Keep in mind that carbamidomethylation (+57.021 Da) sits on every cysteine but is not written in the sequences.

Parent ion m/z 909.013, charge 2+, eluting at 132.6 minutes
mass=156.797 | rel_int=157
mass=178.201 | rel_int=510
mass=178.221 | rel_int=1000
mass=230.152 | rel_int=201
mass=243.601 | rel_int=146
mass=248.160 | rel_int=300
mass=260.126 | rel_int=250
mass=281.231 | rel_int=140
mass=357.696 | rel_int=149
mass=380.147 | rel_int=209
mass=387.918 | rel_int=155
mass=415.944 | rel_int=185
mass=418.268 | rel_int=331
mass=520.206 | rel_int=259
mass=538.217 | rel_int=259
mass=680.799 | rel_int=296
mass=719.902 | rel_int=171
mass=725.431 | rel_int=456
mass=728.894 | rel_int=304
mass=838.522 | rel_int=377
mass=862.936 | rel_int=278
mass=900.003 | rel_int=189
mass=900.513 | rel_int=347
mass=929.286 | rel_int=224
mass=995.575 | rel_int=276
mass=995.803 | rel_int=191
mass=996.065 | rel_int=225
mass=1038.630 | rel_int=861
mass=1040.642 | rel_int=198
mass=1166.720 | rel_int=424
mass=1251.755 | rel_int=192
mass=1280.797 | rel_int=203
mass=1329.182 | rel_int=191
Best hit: TGTYDLKTVLGHLGITK, high, 99%
Modified residues: none; Monoisotopic mass: 1816.0094 Da; Matched intensity: 51%; Bonds covered: 9 of 16; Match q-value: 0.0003; Order taken from the database: T1-T3, Y4-D5, T8-V9, G11-L13, T16-K17
Fragment ions: y2-H2O+ (230.152) | y2+ (248.160) | b3+ (260.126) | internal TYD (380.147) | y4+ (418.268) | b5-H2O+ (520.206) | b5+ (538.217) | b14-H2O++ (719.902) | y7+ (725.431) | b14++ (728.894) | y8+ (838.522) | precursor-H2O++ (900.003) | precursor-NH3++ (900.513) | y10+ (1038.630) | y11+ (1166.720)

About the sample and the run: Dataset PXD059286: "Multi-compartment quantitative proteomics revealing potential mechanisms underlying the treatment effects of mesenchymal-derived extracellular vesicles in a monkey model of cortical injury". The specimen is from Macaca mulatta. Proteins were digested with trypsin. Instrument = Orbitrap Fusion Lumos; fragmentation = HCD.